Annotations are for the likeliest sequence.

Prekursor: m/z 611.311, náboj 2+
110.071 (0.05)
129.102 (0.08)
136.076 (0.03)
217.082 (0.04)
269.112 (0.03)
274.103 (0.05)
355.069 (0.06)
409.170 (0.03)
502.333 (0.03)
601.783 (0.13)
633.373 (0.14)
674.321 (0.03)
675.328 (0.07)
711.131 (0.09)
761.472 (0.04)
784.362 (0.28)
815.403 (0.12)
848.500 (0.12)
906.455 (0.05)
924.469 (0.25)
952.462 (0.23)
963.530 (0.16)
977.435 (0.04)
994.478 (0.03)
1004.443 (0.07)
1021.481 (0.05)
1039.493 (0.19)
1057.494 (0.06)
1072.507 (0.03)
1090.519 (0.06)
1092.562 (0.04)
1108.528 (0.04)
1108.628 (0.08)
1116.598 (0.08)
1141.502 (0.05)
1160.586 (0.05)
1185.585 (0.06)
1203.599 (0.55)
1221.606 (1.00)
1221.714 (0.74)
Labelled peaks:
  502.33 y4
  633.37 y5
  761.47 y6
  848.50 y7
  963.53 y8
  977.44 b8
  1072.51 b9-H2O
  1090.52 b9
  1092.56 y9
  1221.61 p
Ranking:
1. EEDSKMTRLI: highly likely
Modified residues: none
Share of listed intensity explained: 31%
Taxon: Homo sapiens
Stretches of unproven order: T7-R8

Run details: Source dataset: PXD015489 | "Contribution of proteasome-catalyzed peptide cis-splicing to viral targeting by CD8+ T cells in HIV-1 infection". The specimen is from Homo sapiens. Keep in mind that nobody digested this sample with a protease before measuring it. Acquisition instrument: Orbitrap Fusion Lumos.